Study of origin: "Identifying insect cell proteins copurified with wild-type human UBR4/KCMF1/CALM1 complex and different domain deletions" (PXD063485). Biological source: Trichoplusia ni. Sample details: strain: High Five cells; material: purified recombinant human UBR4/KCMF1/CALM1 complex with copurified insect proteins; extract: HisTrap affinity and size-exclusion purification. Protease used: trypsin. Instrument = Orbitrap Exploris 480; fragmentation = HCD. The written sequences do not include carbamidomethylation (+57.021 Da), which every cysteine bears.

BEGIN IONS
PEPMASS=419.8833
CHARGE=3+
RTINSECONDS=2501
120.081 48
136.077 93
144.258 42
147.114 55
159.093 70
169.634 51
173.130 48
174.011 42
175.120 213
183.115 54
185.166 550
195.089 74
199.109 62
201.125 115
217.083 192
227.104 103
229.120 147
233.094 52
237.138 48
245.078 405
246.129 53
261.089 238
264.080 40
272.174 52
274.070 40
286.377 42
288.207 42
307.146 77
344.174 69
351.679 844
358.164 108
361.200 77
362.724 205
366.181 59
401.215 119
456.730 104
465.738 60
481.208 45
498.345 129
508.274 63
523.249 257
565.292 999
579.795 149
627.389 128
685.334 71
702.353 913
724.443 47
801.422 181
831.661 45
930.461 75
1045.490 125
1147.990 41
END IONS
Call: VIDEVHGFWR - high
Modifications: none
Formula: C59H84N16O15
Theoretical neutral mass: 1256.6302 Da
Precursor error: -1.7 ppm
Share of listed intensity explained: 78%
Bond coverage: 9 of 9
Protein: Inorganic pyrophosphatase (LOC113500459, A0A7E5W8Q6)
Residues: 268-277
Observed mass: 1256.628 Da
Order not shown by the fragments: none
Peaks accounted for: 565.292: y4, 702.353: y5, 351.679: y5^2+, 185.166: a2, 245.078: int. DE, 523.249: y8^2+, 175.120: y1, 217.083: int. DE-CO, 801.422: y6, 579.795: y9^2+, 229.120: int. ID, 1045.490: y8, 401.215: y6^2+, 201.125: int. ID-CO, 358.164: int. IDE, 456.730: y7-H2O^2+, 361.200: y2, 930.461: y7, 195.089: int. HG, 685.334: y5-NH3, 159.093: immonium W, 344.174: y2-NH3, 508.274: y3, 465.738: y7^2+, 366.181: int. EVH, 246.129: y3-NH3^2+, 120.081: immonium F, 237.138: int. VH, 481.208: int. DEVH